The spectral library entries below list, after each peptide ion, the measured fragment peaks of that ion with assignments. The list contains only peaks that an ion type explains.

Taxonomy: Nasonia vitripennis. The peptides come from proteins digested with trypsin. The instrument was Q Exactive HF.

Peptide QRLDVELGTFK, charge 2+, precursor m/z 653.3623
120.081 | 64 "imm F"
129.102 | 58 "y1-H2O+"
130.086 | 27 "y1-NH3+"
147.113 | 61 "y1+"
276.171 | 7 "y2-H2O+"
294.180 | 54 "y2+"
395.227 | 6 "y3+"
452.248 | 23 "y4+"
513.278 | 25 "b4+"
565.333 | 25 "y5+"
644.353 | 79 "parent-H2O++"
644.853 | 100 "parent-NH3++"
741.387 | 44 "b6+"
793.440 | 14 "y7+"
854.468 | 16 "b7+"
911.489 | 23 "b8+"
984.538 | 13 "a9+"
994.522 | 31 "b9-H2O+"
1012.540 | 38 "b9+"
1131.613 | 16 "a10+"
1159.602 | 23 "b10+"
P(correct): 0.99